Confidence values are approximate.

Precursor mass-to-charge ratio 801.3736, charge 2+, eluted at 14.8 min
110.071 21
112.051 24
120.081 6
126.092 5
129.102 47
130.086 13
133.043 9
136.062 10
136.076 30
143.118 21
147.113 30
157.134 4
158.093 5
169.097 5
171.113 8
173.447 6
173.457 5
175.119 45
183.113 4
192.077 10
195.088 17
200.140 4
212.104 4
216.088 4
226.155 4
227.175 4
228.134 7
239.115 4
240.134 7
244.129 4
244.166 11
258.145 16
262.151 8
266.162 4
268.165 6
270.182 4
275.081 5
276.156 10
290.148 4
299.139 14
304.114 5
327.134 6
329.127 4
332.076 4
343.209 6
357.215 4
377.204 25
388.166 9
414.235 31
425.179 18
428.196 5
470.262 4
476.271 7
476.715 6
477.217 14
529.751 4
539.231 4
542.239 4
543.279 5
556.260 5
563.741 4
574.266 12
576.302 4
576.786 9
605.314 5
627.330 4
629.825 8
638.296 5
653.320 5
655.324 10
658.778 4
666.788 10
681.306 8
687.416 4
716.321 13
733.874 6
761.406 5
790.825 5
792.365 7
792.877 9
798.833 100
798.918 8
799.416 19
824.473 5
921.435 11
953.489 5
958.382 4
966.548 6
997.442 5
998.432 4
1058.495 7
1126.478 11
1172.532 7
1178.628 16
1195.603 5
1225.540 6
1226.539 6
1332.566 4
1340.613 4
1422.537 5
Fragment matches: 147.113 [y1], 276.156 [y2], 377.204 [y3], 476.271 [y4], 605.314 [y5], 761.406 [y7], 921.435 [y8], 1058.495 [y9], 529.751 [y9^2], 1172.532 [y10], 1332.566 [y11], 666.788 [y11^2], 716.321 [y12^2], 171.113 [b2], 270.182 [b3], 997.442 [b9], 1126.478 [b10], 563.741 [b10^2], 1225.540 [b11], 129.102 [y1-18], 130.086 [y1-17], 258.145 [y2-18], 143.118 [a2], 792.365 [parent-18^2], 110.071 [Imm-H], 133.043 [Imm-C(cam)], 1226.539 [b11 iso1]
Top hit: GIVC[+57.0215]NHC[+57.0215]GVEVTEK
Posterior probability: 99%
Modifications: carbamidomethylation on C4 and carbamidomethylation on C7 | Chemical formula: C65H108N20O23S2 | Bond coverage: 11 of 13 | Neutral mass: 1600.733 Da | Stretches of unproven order: G1-I2, G8-V9

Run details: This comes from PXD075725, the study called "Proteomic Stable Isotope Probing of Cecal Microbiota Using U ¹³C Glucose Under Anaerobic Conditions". Sample details: organism: mouse cecal microbiota; treatment: 100% U-13C glucose labelling; medium: deoxygenated M9 medium with 0.3 g/L sodium thioglycolate; setting: anaerobic incubation. Digestion enzyme: trypsin. Spectra were recorded on Orbitrap Fusion Lumos using HCD fragmentation.